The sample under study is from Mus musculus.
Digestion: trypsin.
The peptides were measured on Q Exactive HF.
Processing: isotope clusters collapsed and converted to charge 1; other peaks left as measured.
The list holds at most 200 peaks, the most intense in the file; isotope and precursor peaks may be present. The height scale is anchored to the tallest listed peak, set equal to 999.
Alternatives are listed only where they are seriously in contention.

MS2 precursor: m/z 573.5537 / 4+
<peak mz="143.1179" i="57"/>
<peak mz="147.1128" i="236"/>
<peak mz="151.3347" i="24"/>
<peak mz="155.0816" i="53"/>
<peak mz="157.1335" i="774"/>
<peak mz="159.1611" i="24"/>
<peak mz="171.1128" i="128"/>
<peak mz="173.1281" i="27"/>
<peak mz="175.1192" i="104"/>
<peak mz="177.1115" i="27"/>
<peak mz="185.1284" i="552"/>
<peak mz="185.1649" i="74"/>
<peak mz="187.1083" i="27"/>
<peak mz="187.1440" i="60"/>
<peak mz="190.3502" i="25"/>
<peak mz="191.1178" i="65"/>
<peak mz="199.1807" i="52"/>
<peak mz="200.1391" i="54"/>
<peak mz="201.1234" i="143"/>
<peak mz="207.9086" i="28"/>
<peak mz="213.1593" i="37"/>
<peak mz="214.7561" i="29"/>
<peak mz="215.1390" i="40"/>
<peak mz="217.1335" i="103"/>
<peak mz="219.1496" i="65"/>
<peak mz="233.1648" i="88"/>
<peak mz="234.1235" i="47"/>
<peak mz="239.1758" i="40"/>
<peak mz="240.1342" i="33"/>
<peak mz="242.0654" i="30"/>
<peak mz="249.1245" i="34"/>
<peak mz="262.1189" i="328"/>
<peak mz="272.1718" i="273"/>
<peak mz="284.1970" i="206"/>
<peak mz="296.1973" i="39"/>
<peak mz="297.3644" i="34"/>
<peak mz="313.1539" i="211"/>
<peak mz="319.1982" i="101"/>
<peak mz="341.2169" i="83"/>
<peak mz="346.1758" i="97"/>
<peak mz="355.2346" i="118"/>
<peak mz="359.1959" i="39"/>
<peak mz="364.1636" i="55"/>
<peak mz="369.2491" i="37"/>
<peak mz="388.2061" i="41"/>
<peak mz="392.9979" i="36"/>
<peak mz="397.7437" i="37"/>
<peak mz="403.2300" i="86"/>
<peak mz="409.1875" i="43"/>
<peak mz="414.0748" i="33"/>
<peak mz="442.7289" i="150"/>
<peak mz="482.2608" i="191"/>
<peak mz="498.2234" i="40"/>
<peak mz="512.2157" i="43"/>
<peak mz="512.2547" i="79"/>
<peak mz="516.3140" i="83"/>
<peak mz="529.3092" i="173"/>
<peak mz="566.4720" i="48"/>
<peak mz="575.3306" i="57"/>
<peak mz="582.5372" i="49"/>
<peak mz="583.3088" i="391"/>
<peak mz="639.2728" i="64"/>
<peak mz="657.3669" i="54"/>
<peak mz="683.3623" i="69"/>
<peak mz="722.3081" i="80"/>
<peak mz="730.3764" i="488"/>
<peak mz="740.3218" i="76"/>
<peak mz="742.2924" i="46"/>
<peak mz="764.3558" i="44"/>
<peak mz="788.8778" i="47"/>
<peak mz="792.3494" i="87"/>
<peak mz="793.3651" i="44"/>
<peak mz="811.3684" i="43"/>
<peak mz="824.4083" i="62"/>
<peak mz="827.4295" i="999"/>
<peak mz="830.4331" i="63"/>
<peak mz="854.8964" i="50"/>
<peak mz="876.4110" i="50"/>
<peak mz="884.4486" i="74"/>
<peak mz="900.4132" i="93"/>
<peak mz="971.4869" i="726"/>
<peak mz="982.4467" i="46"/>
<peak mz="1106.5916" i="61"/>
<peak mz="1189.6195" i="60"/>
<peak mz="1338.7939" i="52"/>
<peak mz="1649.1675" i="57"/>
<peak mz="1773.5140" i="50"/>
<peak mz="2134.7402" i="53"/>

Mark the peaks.
827.43: y7, 157.13: a2, 971.49: y9, 185.13: b2, 730.38: y6, 583.31: y5, 147.11: y1, 284.20: b3, 482.26: y4, 442.73: y8 2+, 201.12: y2-NH3, 171.11: VA internal, 355.23: b4, 319.20: y3, 346.18: PFT internal, 341.22: VAIG internal, 185.16: LV-CO internal, 884.45: y8, 824.41: y15-H2O 2+, 1106.59: b11, 1189.62: b12-H2O, 187.14: TL-CO internal, 143.12: VA-CO internal, 200.14: y2-H2O, 155.08: GP internal, 215.14: TL internal, 213.16: LV internal, 249.12: FT internal

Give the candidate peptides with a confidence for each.
ALVAIGTHDLDTLSGPFTYTAK
How sure: almost certain

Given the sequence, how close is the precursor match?
Calculated m/z 573.5534 implies an error of +0.5 ppm.